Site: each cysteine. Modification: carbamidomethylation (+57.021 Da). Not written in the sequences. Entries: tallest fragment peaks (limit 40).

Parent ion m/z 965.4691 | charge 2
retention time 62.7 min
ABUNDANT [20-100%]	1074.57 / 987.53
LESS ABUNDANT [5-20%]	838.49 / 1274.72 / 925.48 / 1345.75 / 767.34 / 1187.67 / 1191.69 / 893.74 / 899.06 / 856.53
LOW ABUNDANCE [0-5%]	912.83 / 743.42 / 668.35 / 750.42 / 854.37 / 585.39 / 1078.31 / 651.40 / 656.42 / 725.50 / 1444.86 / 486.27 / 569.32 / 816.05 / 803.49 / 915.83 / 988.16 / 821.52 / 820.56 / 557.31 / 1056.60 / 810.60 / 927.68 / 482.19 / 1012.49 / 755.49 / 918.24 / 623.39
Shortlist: {"GLEWVASISPSGGSTYYR": 0.90}
Mods: none
Elemental formula: C87H128N22O28
Matched intensity: 75%
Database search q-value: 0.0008
Measured neutral mass: 1928.924 Da
Order not fixed by the main ion series: G1-E3, P10-S11, G12-R18
Explained peaks:
ion	m/z
b4+	486.27
b6+	656.42
b7-H2O+	725.50
b7+	743.42
y7+	803.49
y15++	816.05
b8-H2O+	838.49
b8+	856.53
b9-H2O+	925.48
y9+	987.53
y10-H2O+	1056.60
y10+	1074.57
y11+	1187.67
y12+	1274.72
y13+	1345.75
y14+	1444.86

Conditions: Species in the dataset: Mus musculus and Rattus norvegicus. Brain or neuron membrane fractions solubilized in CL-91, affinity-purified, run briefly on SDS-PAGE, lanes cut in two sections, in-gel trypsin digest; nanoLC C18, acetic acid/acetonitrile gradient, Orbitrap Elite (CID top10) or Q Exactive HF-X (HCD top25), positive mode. Sample details: material: brain membrane fraction; treatment: affinity purification with anti-NLGN3; method: Orbitrap Elite, CID top10. Proteins were subjected to digestion with trypsin. Precursor fragmentation: CID. Low-resolution MS/MS; allow 0.5 m/z on fragment masses.